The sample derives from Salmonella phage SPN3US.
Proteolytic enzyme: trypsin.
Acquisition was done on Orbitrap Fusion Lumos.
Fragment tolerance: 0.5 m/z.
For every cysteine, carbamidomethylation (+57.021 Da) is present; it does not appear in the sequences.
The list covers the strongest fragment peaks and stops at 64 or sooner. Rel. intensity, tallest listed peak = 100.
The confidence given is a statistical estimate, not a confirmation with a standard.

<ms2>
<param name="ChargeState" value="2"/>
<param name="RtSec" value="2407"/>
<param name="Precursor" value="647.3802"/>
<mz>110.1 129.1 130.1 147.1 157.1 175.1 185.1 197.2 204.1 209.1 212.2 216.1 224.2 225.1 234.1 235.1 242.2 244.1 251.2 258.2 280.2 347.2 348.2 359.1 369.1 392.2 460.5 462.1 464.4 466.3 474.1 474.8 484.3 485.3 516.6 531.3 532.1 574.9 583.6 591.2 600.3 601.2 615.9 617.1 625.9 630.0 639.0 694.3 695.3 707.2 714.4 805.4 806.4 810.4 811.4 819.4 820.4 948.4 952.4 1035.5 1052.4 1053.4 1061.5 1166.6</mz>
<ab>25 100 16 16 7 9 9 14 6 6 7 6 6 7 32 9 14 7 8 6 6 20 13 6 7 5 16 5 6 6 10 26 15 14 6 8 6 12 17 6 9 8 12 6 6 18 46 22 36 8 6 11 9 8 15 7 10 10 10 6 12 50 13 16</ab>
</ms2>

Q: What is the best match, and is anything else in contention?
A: KLTEQPLHLSK (0.99)

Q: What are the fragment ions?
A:
m/z 129.1: y1-H2O
m/z 234.1: y2
m/z 110.1: Imm-H
m/z 694.3: y6
m/z 347.2: y3
m/z 583.6: y10 2+
m/z 147.1: y1
m/z 484.3: y4
m/z 242.2: b2
m/z 1052.4: y9
m/z 805.4: y7-NH3
m/z 600.3: b5
m/z 810.4: b7
m/z 225.1: b2-NH3
m/z 216.1: y2-H2O
m/z 224.2: b2-H2O
m/z 466.3: y4-H2O
m/z 1035.5: y9-NH3

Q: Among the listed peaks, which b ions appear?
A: b2, b5 and b7.